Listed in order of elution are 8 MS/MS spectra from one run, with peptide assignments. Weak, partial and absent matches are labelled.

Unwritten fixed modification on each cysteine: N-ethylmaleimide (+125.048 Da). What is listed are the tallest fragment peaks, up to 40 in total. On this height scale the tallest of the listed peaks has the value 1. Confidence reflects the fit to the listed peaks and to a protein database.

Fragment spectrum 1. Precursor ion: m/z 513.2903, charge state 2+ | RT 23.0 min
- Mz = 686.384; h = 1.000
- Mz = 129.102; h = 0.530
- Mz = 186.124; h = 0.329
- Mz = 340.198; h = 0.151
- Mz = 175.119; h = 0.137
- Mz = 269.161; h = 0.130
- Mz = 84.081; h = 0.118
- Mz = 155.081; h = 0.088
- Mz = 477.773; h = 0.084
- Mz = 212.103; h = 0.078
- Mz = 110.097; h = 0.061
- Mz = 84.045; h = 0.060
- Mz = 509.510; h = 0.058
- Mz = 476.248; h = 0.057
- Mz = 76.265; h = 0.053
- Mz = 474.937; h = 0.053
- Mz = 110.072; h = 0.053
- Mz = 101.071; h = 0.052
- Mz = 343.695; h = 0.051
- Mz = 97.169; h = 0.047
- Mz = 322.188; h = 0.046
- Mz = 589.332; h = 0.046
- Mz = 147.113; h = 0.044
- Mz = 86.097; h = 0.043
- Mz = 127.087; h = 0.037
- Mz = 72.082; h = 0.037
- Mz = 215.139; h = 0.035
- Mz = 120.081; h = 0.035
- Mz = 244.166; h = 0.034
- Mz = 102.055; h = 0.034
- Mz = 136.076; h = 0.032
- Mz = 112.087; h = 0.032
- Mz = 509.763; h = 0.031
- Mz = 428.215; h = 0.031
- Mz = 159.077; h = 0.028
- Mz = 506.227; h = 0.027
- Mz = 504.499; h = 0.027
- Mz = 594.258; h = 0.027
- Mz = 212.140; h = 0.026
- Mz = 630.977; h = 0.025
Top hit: [Delta:H(2)C(2)]-AGGKPLATER, favoured, 65%
Peak identities: 686.384 is y6; 186.124 is int GK; 340.198 is b4; 175.119 is y1; 84.081 is K-NH3 immonium; 155.081 is b2; 212.103 is b3; 84.045 is E-H2O immonium; 476.248 is y4; 343.695 is y6^2+; 322.188 is b4-H2O; 589.332 is y5; 86.097 is L/I immonium; 127.087 is a2; 102.055 is E immonium; 112.087 is R-NH3 immonium

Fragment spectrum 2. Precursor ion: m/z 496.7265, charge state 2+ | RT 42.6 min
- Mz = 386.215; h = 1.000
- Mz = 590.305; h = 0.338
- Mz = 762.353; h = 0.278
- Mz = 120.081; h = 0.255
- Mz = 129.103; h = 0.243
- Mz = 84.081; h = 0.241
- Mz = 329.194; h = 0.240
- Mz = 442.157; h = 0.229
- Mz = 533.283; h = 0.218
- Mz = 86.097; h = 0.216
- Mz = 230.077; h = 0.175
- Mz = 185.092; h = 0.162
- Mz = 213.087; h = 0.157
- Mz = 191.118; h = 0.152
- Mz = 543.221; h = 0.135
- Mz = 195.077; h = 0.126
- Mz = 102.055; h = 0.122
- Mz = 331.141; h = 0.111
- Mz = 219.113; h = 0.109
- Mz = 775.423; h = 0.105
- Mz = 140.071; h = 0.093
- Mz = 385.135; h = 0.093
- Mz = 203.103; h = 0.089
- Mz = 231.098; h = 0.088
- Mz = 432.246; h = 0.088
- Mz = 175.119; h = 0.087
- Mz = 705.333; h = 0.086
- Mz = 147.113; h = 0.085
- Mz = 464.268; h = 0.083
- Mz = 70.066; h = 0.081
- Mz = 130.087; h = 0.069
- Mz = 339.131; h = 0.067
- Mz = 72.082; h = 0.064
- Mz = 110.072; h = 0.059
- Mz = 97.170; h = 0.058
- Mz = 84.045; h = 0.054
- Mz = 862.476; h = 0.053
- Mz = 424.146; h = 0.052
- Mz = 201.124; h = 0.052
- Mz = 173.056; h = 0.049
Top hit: ETGN[Deamidated]GFGPGR, secure, 99%
Peak identities: 386.215 is y4; 590.305 is y6; 762.353 is y8; 120.081 is F immonium; 329.194 is y3; 442.157 is b5-H2O; 533.283 is y5; 230.077 is int GN[Deamidated]G; 213.087 is b2-H2O; 102.055 is a1; 385.135 is b4-H2O; 203.103 is a2; 231.098 is b2; 175.119 is y1; 705.333 is y7; 70.066 is P immonium; 84.045 is E-H2O immonium; 173.056 is int GN[Deamidated]

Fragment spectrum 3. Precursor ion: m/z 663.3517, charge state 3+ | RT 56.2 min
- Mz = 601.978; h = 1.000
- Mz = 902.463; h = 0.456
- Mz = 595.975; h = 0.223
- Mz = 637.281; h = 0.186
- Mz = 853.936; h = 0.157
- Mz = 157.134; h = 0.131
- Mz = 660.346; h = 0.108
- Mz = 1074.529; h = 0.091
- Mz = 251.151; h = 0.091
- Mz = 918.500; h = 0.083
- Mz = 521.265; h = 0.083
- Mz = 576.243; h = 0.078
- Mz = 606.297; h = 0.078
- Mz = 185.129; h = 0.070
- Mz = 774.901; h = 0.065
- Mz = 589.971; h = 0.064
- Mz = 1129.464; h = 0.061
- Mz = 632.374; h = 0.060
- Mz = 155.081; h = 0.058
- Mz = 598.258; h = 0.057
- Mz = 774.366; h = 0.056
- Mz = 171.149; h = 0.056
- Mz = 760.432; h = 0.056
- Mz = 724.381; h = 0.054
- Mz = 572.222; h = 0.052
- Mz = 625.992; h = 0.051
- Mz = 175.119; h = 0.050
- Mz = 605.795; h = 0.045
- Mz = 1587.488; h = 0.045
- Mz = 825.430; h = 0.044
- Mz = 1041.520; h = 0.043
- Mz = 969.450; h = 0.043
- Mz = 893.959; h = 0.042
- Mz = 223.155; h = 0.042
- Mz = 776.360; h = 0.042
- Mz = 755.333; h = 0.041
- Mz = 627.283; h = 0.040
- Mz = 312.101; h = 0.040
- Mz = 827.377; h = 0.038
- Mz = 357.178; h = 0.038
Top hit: IAPGTTQSSVQGTQTVQ[Deamidated]RK, probable, 90%
Peak identities: 601.978 is y17^3+; 902.463 is y17^2+; 853.936 is y16^2+; 157.134 is a2; 660.346 is y12^2+; 918.500 is y8; 185.129 is b2; 774.901 is y14^2+; 632.374 is y5; 760.432 is y6; 724.381 is y13^2+; 825.430 is y15^2+; 893.959 is y17-NH3^2+; 357.178 is int PGTT

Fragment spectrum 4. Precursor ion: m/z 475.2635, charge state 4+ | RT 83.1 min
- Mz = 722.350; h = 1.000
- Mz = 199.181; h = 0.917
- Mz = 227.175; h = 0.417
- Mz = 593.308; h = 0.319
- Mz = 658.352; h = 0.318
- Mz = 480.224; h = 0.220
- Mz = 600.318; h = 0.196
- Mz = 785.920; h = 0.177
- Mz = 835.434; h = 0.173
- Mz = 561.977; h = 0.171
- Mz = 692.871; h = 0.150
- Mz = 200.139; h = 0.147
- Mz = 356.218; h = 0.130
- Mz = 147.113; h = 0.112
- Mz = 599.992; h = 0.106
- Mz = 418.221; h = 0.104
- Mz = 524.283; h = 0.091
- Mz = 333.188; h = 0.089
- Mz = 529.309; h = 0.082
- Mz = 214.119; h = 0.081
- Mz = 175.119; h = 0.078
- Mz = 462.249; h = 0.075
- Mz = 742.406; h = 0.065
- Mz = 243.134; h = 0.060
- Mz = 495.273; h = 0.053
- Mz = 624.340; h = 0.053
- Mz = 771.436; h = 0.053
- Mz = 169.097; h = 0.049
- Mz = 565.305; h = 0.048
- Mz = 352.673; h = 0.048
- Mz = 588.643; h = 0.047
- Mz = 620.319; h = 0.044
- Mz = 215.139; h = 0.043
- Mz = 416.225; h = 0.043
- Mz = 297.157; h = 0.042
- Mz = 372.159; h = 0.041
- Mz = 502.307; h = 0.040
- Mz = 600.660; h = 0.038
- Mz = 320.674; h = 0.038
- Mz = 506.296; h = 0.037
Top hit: VNLSVHEDKNRVPYVK picked at isotope +1, secure, 99%
Peak identities: 785.920 is y13^2+; 561.977 is y14^3+; 692.871 is y11^2+; 147.113 is y1; 599.992 is y15^3+; 524.283 is y13^3+; 214.119 is b2; 462.249 is y11^3+; 742.406 is y12^2+; 495.273 is y12^3+; 624.340 is y10^2+; 502.307 is y8^2+; 506.296 is y4

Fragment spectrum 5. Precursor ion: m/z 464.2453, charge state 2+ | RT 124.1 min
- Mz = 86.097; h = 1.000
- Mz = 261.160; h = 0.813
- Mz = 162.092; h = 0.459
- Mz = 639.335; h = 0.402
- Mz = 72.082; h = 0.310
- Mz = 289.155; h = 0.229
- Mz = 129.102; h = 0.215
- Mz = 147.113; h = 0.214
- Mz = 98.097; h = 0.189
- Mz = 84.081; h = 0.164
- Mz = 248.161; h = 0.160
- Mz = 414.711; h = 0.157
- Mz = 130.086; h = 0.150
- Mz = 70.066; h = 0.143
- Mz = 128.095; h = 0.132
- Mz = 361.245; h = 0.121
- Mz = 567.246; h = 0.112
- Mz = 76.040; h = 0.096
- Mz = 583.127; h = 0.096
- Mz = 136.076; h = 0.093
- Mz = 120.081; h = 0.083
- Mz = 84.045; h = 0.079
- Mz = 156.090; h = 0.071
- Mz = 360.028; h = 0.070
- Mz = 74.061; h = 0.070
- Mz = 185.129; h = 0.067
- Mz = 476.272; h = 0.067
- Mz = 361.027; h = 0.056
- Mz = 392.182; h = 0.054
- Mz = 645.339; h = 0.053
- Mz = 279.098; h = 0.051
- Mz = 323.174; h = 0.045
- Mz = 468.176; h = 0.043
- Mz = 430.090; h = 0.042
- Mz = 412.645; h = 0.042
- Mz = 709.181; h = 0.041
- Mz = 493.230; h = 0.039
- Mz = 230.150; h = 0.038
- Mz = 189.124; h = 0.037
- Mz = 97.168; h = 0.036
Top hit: [Delta:H(2)C(2)]-VYYDLTK, favoured, 75%
Peak identities: 86.097 is L/I immonium; 261.160 is a2; 639.335 is y5; 72.082 is V immonium; 289.155 is b2; 129.102 is y1-H2O; 147.113 is y1; 98.097 is a1; 84.081 is K-NH3 immonium; 248.161 is y2; 130.086 is y1-NH3; 361.245 is y3; 567.246 is b4; 136.076 is Y immonium; 74.061 is T immonium; 476.272 is y4; 392.182 is int YDL; 279.098 is int YD; 493.230 is int YDLT; 230.150 is y2-H2O

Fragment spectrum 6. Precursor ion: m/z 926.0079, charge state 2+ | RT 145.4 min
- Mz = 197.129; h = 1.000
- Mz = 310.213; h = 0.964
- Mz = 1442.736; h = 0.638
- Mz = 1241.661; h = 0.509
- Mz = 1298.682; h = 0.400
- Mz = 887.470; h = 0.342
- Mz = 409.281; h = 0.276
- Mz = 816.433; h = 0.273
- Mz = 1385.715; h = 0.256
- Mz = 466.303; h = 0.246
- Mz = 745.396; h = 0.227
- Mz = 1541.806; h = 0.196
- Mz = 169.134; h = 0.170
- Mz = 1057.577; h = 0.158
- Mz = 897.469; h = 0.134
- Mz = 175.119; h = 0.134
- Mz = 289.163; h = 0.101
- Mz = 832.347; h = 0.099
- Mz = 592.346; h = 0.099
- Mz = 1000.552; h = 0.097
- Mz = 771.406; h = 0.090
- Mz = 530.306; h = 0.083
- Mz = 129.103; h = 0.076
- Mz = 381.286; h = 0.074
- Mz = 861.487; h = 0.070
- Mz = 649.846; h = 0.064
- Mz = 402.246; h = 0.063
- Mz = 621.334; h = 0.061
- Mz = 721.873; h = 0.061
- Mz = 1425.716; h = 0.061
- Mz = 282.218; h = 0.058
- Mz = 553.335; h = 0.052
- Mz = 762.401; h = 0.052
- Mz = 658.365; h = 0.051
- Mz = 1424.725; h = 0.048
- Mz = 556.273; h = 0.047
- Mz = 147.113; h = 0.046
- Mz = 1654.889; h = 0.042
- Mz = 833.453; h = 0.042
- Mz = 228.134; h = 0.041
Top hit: [Delta:H(2)C(2)]-VAIVGSGPSGLAASQQLNR, probable, 85%
Peak identities: 197.129 is b2; 310.213 is b3; 1442.736 is y15; 1241.661 is y12; 1298.682 is y13; 887.470 is y8; 409.281 is b4; 816.433 is y7; 1385.715 is y14; 466.303 is b5; 745.396 is y6; 1541.806 is y16; 169.134 is a2; 1057.577 is y10; 175.119 is y1; 289.163 is y2; 592.346 is b7-H2O; 1000.552 is y9; 771.406 is y16^2+; 530.306 is y4; 381.286 is a4; 649.846 is y13^2+; 402.246 is y3; 621.334 is y12^2+; 721.873 is y15^2+; 1425.716 is y15-NH3; 282.218 is a3; 553.335 is b6; 762.401 is y16-H2O^2+; 658.365 is y5; 1424.725 is y15-H2O; 1654.889 is y17; 833.453 is b10-H2O; 228.134 is int LN

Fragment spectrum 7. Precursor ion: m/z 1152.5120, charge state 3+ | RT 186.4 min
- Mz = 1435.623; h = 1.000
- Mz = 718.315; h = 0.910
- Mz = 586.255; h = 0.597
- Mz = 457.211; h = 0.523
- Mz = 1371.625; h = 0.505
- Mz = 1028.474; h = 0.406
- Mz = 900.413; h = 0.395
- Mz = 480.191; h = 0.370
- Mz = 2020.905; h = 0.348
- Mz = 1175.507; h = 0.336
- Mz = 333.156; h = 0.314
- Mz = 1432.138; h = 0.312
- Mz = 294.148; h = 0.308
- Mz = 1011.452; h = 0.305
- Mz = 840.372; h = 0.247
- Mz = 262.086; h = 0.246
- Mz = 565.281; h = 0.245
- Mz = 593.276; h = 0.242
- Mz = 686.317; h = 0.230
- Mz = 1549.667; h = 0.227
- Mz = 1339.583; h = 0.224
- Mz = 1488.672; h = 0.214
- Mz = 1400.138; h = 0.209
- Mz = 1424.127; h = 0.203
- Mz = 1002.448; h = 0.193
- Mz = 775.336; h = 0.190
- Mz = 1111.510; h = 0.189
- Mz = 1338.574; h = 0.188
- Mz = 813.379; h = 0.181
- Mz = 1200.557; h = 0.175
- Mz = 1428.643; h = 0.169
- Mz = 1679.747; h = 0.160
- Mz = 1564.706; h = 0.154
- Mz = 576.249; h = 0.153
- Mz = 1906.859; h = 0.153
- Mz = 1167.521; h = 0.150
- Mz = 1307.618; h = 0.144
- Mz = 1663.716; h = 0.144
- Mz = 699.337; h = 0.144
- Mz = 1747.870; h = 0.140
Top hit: FANM[Oxidation]LGEDVASHYLDLNNPYMQSNIEYM[Dioxidation]K, outside chance, 20%; or FANM[Oxidation]LGEDVASHYLDLNNPYM[Dioxidation]QSNIEYMK, outside chance, 20%
Peak identities, taking the likeliest candidate: 1435.623 is y11; 718.315 is y11^2+; 480.191 is b4; 2020.905 is b18; 1175.507 is y9; 333.156 is b3; 1432.138 is y24^2+; 840.372 is b15^2+; 262.086 is int NM[Oxidation]; 565.281 is a5; 593.276 is b5; 1549.667 is y12; 1339.583 is y10 isotope; 1488.672 is y25^2+; 1002.448 is b18-NH3^2+; 775.336 is y12^2+; 1338.574 is y10; 1679.747 is b15; 1564.706 is b14; 576.249 is b5-NH3; 1906.859 is b17; 1663.716 is y13

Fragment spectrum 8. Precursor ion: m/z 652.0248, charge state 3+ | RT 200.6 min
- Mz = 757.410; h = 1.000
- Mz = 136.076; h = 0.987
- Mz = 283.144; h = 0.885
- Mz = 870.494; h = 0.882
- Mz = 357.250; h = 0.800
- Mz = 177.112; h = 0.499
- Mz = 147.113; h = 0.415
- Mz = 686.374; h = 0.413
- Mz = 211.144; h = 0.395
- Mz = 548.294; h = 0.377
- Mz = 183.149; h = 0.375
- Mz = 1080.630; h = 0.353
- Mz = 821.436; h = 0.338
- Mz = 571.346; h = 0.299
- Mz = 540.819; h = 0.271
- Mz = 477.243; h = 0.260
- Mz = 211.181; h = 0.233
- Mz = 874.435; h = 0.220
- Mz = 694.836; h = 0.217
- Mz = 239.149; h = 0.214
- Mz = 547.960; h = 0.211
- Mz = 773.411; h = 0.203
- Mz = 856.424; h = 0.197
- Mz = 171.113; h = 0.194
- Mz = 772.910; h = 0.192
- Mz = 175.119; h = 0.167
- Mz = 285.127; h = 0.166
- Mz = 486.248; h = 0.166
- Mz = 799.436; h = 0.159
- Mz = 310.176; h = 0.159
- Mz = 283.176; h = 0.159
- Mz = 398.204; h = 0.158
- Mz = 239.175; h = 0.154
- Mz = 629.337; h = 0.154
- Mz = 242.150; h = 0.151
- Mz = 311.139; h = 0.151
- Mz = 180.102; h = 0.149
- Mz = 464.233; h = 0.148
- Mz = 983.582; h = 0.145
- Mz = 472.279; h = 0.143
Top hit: [Acetyl]-LM[Oxidation]GDKAVTPLLADVDPLK, favoured, 80%
Peak identities: 757.410 is y7; 870.494 is y8; 357.250 is y3; 147.113 is y1; 686.374 is y6; 211.144 is int PL; 183.149 is int PL-CO; 1080.630 is y10; 571.346 is y5; 540.819 is y10^2+; 477.243 is b9-H2O^2+; 874.435 is b8; 856.424 is b8-H2O; 171.113 is int AV; 285.127 is b2-H2O; 486.248 is b9^2+; 983.582 is y9; 472.279 is y4

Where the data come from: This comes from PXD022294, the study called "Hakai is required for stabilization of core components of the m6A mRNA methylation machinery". The sample was sourced from Drosophila melanogaster. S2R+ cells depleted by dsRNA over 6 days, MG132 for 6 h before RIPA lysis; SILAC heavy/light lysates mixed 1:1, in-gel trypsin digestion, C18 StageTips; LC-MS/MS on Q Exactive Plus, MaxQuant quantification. Recorded for this sample: strain: S2R+; material: cells; genotype: control knockdown (lacZ dsRNA). Protease used: trypsin. How were the spectra acquired? On Q Exactive Plus, using HCD.